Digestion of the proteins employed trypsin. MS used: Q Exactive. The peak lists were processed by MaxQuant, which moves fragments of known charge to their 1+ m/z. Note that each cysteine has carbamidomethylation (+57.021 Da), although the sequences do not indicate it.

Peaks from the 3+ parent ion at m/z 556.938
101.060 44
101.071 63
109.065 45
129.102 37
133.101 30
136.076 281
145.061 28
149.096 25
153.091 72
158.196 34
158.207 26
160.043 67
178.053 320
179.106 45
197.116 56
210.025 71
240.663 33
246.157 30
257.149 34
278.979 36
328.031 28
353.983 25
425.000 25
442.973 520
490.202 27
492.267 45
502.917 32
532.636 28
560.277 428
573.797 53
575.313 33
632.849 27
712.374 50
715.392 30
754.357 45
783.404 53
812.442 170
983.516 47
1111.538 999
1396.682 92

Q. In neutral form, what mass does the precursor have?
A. Neutral mass = 3 × (m/z − 1.00728) = 1667.792 Da.

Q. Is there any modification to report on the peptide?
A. No modification to report.

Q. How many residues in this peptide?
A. Length: 15 residues.

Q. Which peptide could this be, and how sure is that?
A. GSQSYYTVAHAISER 99%

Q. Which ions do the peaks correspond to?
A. 101.07 = imm Q; 136.08 = imm Y; 145.06 = b2; 492.27 = y9++; 573.80 = y10++; 575.31 = y5; 712.37 = y6; 754.36 = y13-NH3++; 783.40 = y7; 983.52 = y9; 1396.68 = y12

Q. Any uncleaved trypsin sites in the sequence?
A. Missed sites: 0.